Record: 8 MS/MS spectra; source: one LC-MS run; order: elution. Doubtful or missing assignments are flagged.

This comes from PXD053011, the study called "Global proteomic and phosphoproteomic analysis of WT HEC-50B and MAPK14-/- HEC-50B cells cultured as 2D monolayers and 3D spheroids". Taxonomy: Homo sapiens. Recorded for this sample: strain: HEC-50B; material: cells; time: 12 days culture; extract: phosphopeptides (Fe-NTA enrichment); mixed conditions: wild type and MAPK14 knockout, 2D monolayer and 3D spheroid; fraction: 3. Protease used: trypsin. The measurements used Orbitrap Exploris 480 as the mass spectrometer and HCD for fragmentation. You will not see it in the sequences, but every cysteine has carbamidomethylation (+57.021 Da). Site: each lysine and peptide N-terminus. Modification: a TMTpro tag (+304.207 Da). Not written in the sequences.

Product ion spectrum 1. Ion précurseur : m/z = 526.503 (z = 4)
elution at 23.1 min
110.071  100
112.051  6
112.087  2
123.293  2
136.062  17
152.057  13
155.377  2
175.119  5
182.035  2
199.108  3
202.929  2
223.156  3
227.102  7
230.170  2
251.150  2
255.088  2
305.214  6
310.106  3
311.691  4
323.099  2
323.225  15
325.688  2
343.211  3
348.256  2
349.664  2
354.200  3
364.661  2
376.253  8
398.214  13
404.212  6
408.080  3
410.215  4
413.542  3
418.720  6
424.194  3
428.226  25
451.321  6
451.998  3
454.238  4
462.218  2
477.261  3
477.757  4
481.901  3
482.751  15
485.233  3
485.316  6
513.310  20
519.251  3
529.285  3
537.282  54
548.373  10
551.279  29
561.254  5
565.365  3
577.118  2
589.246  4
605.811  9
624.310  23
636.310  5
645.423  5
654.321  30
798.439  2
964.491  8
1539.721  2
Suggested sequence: AHHGEAGHHLPEPS(ph)SR, probability 55%; AHHGEAGHHLPEPSS(ph)R, probability 45%
The fragments leave the site open.
Species: Homo sapiens
Matched peaks under the best match:
110.071  100 H immonium
112.051  6 ?
112.087  2 R-17 immonium
123.293  2 ?
136.062  17 ?
152.057  13 ?
155.377  2 ?
175.119  5 y1
182.035  2 ?
199.108  3 int PE-28
202.929  2 ?
223.156  3 int HL-28
227.102  7 int PE
230.170  2 ?
251.150  2 int HL
255.088  2 y4-17(2+)
305.214  6 cleaved tag
310.106  3 ?
311.691  4 ?
323.099  2 ?
323.225  15 ?
325.688  2 b3(2+)
343.211  3 ?
348.256  2 a1
349.664  2 ?
354.200  3 b4(2+)
364.661  2 ?
376.253  8 b1
398.214  13 ?
404.212  6 ?
408.080  3 ?
410.215  4 ?
413.542  3 b9(3+)
418.720  6 b5(2+)
424.194  3 y7-18(2+)
428.226  25 y4-98
451.321  6 ?
451.998  3 ?
454.238  4 b6(2+)
462.218  2 ?
477.261  3 ?
477.757  4 ?
481.901  3 ?
482.751  15 b7(2+)
485.233  3 ?
485.316  6 a2
513.310  20 b2
519.251  3 ?
529.285  3 ?
537.282  54 ?
548.373  10 ?
551.279  29 b8(2+)
561.254  5 ?
565.365  3 ?
577.118  2 ?
589.246  4 ?
605.811  9 ?
624.310  23 ?
636.310  5 ?
645.423  5 ?
654.321  30 y6-98
798.439  2 ?
964.491  8 b7
1539.721  2 ?

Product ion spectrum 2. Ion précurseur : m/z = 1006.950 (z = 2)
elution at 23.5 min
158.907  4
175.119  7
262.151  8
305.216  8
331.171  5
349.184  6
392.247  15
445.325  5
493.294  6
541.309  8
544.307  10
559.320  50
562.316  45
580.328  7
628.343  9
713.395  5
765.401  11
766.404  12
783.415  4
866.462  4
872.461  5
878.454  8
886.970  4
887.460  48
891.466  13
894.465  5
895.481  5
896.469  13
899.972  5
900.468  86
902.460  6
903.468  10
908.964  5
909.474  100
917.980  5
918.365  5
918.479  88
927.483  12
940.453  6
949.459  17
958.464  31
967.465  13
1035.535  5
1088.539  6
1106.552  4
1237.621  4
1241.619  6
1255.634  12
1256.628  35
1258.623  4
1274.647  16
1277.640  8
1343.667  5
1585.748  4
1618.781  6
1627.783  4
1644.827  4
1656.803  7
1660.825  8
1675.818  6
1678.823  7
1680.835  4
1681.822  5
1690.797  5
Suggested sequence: STS(ph)PAGQHHS(ph)PISSR, probability 98%
Calculated mass: 2011.8839 Da; Species: Homo sapiens
Matched peaks:
158.907  4 ?
175.119  7 y1
262.151  8 y2
305.216  8 cleaved tag
331.171  5 y3-18
349.184  6 y3
392.247  15 b1
445.325  5 ?
493.294  6 b2
541.309  8 y5-18
544.307  10 ?
559.320  50 y5
562.316  45 b3-98
580.328  7 ?
628.343  9 y6-98
713.395  5 ?
765.401  11 y7-98
766.404  12 ?
783.415  4 ?
866.462  4 ?
872.461  5 ?
878.454  8 ?
886.970  4 ?
887.460  48 ?
891.466  13 ?
894.465  5 ?
895.481  5 ?
896.469  13 ?
899.972  5 ?
900.468  86 ?
902.460  6 y8-98
903.468  10 ?
908.964  5 ?
909.474  100 ?
917.980  5 ?
918.365  5 ?
918.479  88 ?
927.483  12 ?
940.453  6 ?
949.459  17 ?
958.464  31 ?
967.465  13 ?
1035.535  5 ?
1088.539  6 ?
1106.552  4 ?
1237.621  4 ?
1241.619  6 ?
1255.634  12 y12-98
1256.628  35 ?
1258.623  4 ?
1274.647  16 ?
1277.640  8 ?
1343.667  5 ?
1585.748  4 ?
1618.781  6 ?
1627.783  4 ?
1644.827  4 ?
1656.803  7 ?
1660.825  8 ?
1675.818  6 ?
1678.823  7 ?
1680.835  4 ?
1681.822  5 ?
1690.797  5 ?

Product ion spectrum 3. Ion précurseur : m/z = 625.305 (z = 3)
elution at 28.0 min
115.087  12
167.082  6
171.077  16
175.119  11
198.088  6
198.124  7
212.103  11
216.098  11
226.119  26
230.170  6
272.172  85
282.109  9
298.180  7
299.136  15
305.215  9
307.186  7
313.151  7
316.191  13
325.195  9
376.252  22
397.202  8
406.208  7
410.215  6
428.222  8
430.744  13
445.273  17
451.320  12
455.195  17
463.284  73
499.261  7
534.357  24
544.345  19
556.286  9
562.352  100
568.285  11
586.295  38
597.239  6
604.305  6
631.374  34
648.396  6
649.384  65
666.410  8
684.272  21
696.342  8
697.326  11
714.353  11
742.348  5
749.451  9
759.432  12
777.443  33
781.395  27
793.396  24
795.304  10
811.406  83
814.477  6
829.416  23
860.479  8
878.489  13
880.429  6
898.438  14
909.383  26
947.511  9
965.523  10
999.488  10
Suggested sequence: ASVSQTSPQSASS(ph)PR, probability 90%; ASVSQTSPQSAS(ph)SPR, probability 5%
The fragments leave the site open.
Calculated mass: 1872.8903 Da; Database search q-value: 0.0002; Species: Homo sapiens
Matched peaks under the best match:
115.087  12 ?
167.082  6 ?
171.077  16 ?
175.119  11 y1
198.088  6 int SQ-18
198.124  7 int PQ-28
212.103  11 ?
216.098  11 int SQ
226.119  26 int PQ
230.170  6 ?
272.172  85 y2
282.109  9 ?
298.180  7 ?
299.136  15 ?
305.215  9 cleaved tag
307.186  7 ?
313.151  7 int SPQ
316.191  13 ?
325.195  9 ?
376.252  22 b1
397.202  8 ?
406.208  7 y8-98(2+)
410.215  6 ?
428.222  8 y4-98
430.744  13 ?
445.273  17 b2-18
451.320  12 ?
455.195  17 y8(2+)
463.284  73 b2
499.261  7 y5-98
534.357  24 a3
544.345  19 b3-18
556.286  9 ?
562.352  100 b3
568.285  11 ?
586.295  38 y6-98
597.239  6 y5
604.305  6 ?
631.374  34 b4-18
648.396  6 ?
649.384  65 b4
666.410  8 ?
684.272  21 y6
696.342  8 ?
697.326  11 ?
714.353  11 y7-98
742.348  5 ?
749.451  9 a5
759.432  12 b5-18
777.443  33 b5
781.395  27 ?
793.396  24 ?
795.304  10 y7-17
811.406  83 y8-98
814.477  6 ?
829.416  23 ?
860.479  8 b6-18
878.489  13 b6
880.429  6 ?
898.438  14 y9-98
909.383  26 y8
947.511  9 b7-18
965.523  10 b7
999.488  10 y10-98

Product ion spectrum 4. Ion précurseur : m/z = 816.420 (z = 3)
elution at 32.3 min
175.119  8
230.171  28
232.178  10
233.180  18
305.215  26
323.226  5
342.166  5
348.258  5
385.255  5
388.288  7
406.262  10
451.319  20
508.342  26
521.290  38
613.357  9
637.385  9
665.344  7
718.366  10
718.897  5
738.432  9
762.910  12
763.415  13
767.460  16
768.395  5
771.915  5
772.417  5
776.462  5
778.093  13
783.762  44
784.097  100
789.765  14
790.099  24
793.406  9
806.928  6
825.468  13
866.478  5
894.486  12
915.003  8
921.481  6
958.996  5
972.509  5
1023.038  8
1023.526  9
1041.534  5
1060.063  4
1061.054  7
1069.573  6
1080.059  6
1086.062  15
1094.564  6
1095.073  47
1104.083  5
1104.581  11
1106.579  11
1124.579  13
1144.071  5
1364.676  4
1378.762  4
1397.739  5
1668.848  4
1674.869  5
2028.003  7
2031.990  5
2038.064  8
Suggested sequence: TDGSQKTES(ph)STEGK, probability 75%; TDGSQKT(ph)ESSTEGK, probability 20%
The fragments leave the site open.
Species: Homo sapiens
Matched peaks under the best match:
175.119  8 ?
230.171  28 ?
232.178  10 ?
233.180  18 ?
305.215  26 cleaved tag
323.226  5 ?
342.166  5 ?
348.258  5 ?
385.255  5 ?
388.288  7 ?
406.262  10 b1
451.319  20 y1
508.342  26 y2
521.290  38 b2
613.357  9 b6(2+)
637.385  9 y3
665.344  7 b4
718.366  10 ?
718.897  5 ?
738.432  9 y4
762.910  12 b9-98(2+)
763.415  13 b9-98(2+) isotope
767.460  16 ?
768.395  5 ?
771.915  5 ?
772.417  5 ?
776.462  5 ?
778.093  13 ?
783.762  44 precursor-98(3+)
784.097  100 precursor-98(3+) isotope
789.765  14 ?
790.099  24 ?
793.406  9 b5
806.928  6 ?
825.468  13 y5
866.478  5 ?
894.486  12 y6-98
915.003  8 y12-98(2+)
921.481  6 b12-98(2+)
958.996  5 ?
972.509  5 y13-98(2+)
1023.038  8 ?
1023.526  9 y7-98
1041.534  5 ?
1060.063  4 ?
1061.054  7 ?
1069.573  6 ?
1080.059  6 ?
1086.062  15 ?
1094.564  6 ?
1095.073  47 ?
1104.083  5 ?
1104.581  11 ?
1106.579  11 ?
1124.579  13 y8-98
1144.071  5 ?
1364.676  4 ?
1378.762  4 ?
1397.739  5 ?
1668.848  4 ?
1674.869  5 ?
2028.003  7 ?
2031.990  5 ?
2038.064  8 ?

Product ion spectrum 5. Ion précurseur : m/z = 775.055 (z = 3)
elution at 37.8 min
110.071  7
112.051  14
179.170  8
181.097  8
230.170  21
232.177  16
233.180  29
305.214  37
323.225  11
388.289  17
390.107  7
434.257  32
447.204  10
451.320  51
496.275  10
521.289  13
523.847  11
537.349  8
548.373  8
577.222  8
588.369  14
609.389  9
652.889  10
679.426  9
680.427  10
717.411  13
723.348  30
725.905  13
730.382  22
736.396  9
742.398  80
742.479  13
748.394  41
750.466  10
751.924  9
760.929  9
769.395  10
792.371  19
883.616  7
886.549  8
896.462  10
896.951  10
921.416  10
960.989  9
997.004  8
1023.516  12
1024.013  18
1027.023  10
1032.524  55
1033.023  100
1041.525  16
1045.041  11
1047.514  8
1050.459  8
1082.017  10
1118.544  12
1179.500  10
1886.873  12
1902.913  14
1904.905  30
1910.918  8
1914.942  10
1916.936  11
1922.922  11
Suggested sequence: ESSDS(ph)EEEYKK, probability 98%
Calculated mass: 2322.1450 Da; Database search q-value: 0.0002; Species: Homo sapiens
Matched peaks:
110.071  7 ?
112.051  14 ?
179.170  8 ?
181.097  8 ?
230.170  21 ?
232.177  16 ?
233.180  29 ?
305.214  37 cleaved tag
323.225  11 ?
388.289  17 ?
390.107  7 ?
434.257  32 b1
447.204  10 ?
451.320  51 y1
496.275  10 ?
521.289  13 b2
523.847  11 y3(2+)
537.349  8 ?
548.373  8 ?
577.222  8 ?
588.369  14 y4(2+)
609.389  9 ?
652.889  10 y5(2+)
679.426  9 ?
680.427  10 ?
717.411  13 y6(2+)
723.348  30 b4
725.905  13 ?
730.382  22 ?
736.396  9 ?
742.398  80 precursor-98(3+)
742.479  13 ?
748.394  41 ?
750.466  10 ?
751.924  9 y7-98(2+)
760.929  9 ?
769.395  10 ?
792.371  19 b5-98
883.616  7 y2
886.549  8 ?
896.462  10 y10-98(2+)
896.951  10 ?
921.416  10 b6-98
960.989  9 ?
997.004  8 ?
1023.516  12 ?
1024.013  18 ?
1027.023  10 ?
1032.524  55 ?
1033.023  100 ?
1041.525  16 ?
1045.041  11 ?
1047.514  8 ?
1050.459  8 b7-98
1082.017  10 ?
1118.544  12 ?
1179.500  10 b8-98
1886.873  12 ?
1902.913  14 ?
1904.905  30 ?
1910.918  8 ?
1914.942  10 ?
1916.936  11 ?
1922.922  11 ?

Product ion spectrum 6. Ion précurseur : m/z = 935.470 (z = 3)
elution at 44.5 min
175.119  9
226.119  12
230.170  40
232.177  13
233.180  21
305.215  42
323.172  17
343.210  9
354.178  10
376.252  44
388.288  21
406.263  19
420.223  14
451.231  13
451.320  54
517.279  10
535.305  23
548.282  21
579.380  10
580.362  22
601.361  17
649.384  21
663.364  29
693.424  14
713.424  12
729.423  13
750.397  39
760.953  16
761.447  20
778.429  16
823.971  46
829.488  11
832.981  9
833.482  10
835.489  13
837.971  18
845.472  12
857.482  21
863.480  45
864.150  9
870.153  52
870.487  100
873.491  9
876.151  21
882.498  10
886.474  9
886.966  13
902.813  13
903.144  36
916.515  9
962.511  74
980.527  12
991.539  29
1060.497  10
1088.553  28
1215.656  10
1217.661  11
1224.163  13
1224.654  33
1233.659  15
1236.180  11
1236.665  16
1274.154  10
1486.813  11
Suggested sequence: TEQSLAGPKGS(ph)PSES(ph)EK, probability 95%
Calculated mass: 2803.3864 Da; Species: Homo sapiens
Matched peaks:
175.119  9 ?
226.119  12 int AGP
230.170  40 ?
232.177  13 ?
233.180  21 ?
305.215  42 cleaved tag
323.172  17 ?
343.210  9 ?
354.178  10 ?
376.252  44 ?
388.288  21 ?
406.263  19 b1
420.223  14 ?
451.231  13 ?
451.320  54 y1
517.279  10 ?
535.305  23 b2
548.282  21 ?
579.380  10 ?
580.362  22 y2
601.361  17 ?
649.384  21 y3-98
663.364  29 b3
693.424  14 ?
713.424  12 ?
729.423  13 ?
750.397  39 b4
760.953  16 b9(2+)
761.447  20 ?
778.429  16 y4-98
823.971  46 b11-98(2+)
829.488  11 ?
832.981  9 ?
833.482  10 ?
835.489  13 a5
837.971  18 ?
845.472  12 b5-18
857.482  21 ?
863.480  45 b5
864.150  9 ?
870.153  52 ?
870.487  100 ?
873.491  9 ?
876.151  21 ?
882.498  10 ?
886.474  9 ?
886.966  13 y11-98(2+)
902.813  13 precursor-98(3+)
903.144  36 precursor-98(3+) isotope
916.515  9 b6-18
962.511  74 y6-98
980.527  12 b14-98(2+)
991.539  29 b7
1060.497  10 y6
1088.553  28 ?
1215.656  10 ?
1217.661  11 ?
1224.163  13 ?
1224.654  33 ?
1233.659  15 ?
1236.180  11 ?
1236.665  16 ?
1274.154  10 ?
1486.813  11 ?

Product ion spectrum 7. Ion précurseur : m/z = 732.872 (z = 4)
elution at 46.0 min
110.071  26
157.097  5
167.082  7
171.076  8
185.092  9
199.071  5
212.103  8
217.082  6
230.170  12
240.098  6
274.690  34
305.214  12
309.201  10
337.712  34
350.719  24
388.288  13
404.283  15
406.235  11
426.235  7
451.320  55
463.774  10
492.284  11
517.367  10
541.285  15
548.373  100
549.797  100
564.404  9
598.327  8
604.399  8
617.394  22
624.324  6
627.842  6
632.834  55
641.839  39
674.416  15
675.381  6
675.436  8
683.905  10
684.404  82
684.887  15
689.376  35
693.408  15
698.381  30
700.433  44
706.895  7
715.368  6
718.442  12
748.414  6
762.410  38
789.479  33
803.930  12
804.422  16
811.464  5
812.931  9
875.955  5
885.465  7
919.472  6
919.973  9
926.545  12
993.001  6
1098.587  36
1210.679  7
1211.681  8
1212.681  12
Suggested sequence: VLSANHGDPSIQTSGSEQTS(ph)PK, probability 99%
Calculated mass: 2927.4523 Da; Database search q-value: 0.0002; Species: Homo sapiens
Matched peaks:
110.071  26 H immonium
157.097  5 int PS-28
167.082  7 int PS-18
171.076  8 ?
185.092  9 int PS
199.071  5 int SE-18
212.103  8 ?
217.082  6 int SE
230.170  12 ?
240.098  6 ?
274.690  34 y2(2+)
305.214  12 cleaved tag
309.201  10 y3-98(2+)
337.712  34 ?
350.719  24 ?
388.288  13 ?
404.283  15 b1
406.235  11 ?
426.235  7 int PSIQ
451.320  55 y1
463.774  10 b6(2+)
492.284  11 b7(2+)
517.367  10 b2
541.285  15 b8-17(2+)
548.373  100 y2
549.797  100 b8(2+)
564.404  9 ?
598.327  8 b9(2+)
604.399  8 b3
617.394  22 y3-98
624.324  6 ?
627.842  6 ?
632.834  55 b10-18(2+)
641.839  39 b10(2+)
674.416  15 ?
675.381  6 ?
675.436  8 b4
683.905  10 ?
684.404  82 ?
684.887  15 ?
689.376  35 b11-18(2+)
693.408  15 ?
698.381  30 b11(2+)
700.433  44 ?
706.895  7 ?
715.368  6 y3
718.442  12 y4-98
748.414  6 ?
762.410  38 b12(2+)
789.479  33 b5
803.930  12 b13-18(2+)
804.422  16 b13-17(2+)
811.464  5 ?
812.931  9 b13(2+)
875.955  5 b15-18(2+)
885.465  7 ?
919.472  6 b16-18(2+)
919.973  9 b16-17(2+)
926.545  12 b6
993.001  6 b17(2+)
1098.587  36 b8
1210.679  7 ?
1211.681  8 ?
1212.681  12 ?

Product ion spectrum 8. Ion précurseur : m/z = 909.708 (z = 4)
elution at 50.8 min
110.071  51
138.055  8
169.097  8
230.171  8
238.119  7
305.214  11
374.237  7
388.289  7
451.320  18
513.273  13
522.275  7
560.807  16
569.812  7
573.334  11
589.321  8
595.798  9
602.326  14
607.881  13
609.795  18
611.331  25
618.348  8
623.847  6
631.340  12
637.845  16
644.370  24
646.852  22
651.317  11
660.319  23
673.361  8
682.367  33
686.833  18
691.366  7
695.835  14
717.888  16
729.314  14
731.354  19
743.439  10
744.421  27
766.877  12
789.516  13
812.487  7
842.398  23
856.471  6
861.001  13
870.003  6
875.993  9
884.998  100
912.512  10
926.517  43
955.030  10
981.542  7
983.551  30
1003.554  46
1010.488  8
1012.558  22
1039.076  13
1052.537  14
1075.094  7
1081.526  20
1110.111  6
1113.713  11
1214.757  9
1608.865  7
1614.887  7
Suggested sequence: S(ph)AGELPAAHTAAAPGT(ph)PGEAAETPARPGLAK, probability 99%
Calculated mass: 3634.8043 Da; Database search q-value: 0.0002; Species: Homo sapiens
Matched peaks:
110.071  51 H immonium
138.055  8 ?
169.097  8 int PA
230.171  8 ?
238.119  7 ?
305.214  11 cleaved tag
374.237  7 ?
388.289  7 ?
451.320  18 y1
513.273  13 ?
522.275  7 ?
560.807  16 b9-98(2+)
569.812  7 ?
573.334  11 ?
589.321  8 ?
595.798  9 ?
602.326  14 ?
607.881  13 y9(2+)
609.795  18 b9(2+)
611.331  25 b10-98(2+)
618.348  8 ?
623.847  6 ?
631.340  12 b4-98
637.845  16 ?
644.370  24 ?
646.852  22 b11-98(2+)
651.317  11 b10-18(2+)
660.319  23 b10(2+)
673.361  8 ?
682.367  33 b12-98(2+)
686.833  18 b11-18(2+)
691.366  7 ?
695.835  14 b11(2+)
717.888  16 b13-98(2+)
729.314  14 b4
731.354  19 b12(2+)
743.439  10 y12(2+)
744.421  27 b5-98
766.877  12 b13(2+)
789.516  13 y5
812.487  7 ?
842.398  23 b5
856.471  6 ?
861.001  13 ?
870.003  6 ?
875.993  9 y15-18(2+)
884.998  100 y15(2+)
912.512  10 b7-98
926.517  43 y16-98(2+)
955.030  10 y17-98(2+)
981.542  7 ?
983.551  30 b8-98
1003.554  46 y18-98(2+)
1010.488  8 b7
1012.558  22 ?
1039.076  13 y19-98(2+)
1052.537  14 y18(2+)
1075.094  7 ?
1081.526  20 b8
1110.111  6 y21-98(2+)
1113.713  11 y8
1214.757  9 y9
1608.865  7 ?
1614.887  7 ?